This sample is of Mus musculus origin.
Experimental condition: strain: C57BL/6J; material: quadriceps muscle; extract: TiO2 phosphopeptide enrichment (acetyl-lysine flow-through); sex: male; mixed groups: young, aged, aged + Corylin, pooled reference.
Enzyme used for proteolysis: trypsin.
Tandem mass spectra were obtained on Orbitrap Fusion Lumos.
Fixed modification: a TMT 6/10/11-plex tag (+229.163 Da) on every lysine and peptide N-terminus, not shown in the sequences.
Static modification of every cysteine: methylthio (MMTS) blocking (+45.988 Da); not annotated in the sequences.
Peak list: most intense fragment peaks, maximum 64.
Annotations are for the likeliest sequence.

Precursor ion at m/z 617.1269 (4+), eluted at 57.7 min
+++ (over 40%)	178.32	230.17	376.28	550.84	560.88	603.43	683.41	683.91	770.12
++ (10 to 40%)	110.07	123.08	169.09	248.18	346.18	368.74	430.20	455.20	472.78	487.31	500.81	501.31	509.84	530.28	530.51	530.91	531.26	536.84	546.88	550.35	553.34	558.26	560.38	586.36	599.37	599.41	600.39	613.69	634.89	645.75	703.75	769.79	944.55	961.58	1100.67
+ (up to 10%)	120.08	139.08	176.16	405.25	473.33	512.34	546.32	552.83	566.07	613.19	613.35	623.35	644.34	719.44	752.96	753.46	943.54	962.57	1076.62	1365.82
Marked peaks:
120.08	imm. F
230.17	cleaved tag
368.74	y4^2
376.28	y1
405.25	PPPL internal
472.78	y6-NH3^2
501.31	b5^2
531.26	b3
550.84	b6^2
586.36	y8^2
599.37	b7^2
634.89	y9^2
644.34	b4
645.75	y13^3
683.41	y10^2
683.91	y10^2 isotope
719.44	y4-NH3
752.96	b10^2
753.46	b10^2 isotope
944.55	y6-NH3
961.58	y6
1100.67	b6
1365.82	y10
Sequence: GQ[+0.9840]DIKVPPPLPQFGRK - 95%
Modified residues: deamidation on Q2
Elemental formula: C106[13C]12H192N25[15N]3O28
Monoisotopic mass: 2464.4775 Da
Intensity explained: 43%
Taxon: Mus musculus
Order not shown by the fragments: G1-D3, P9-L10, P11-Q12, F13-R15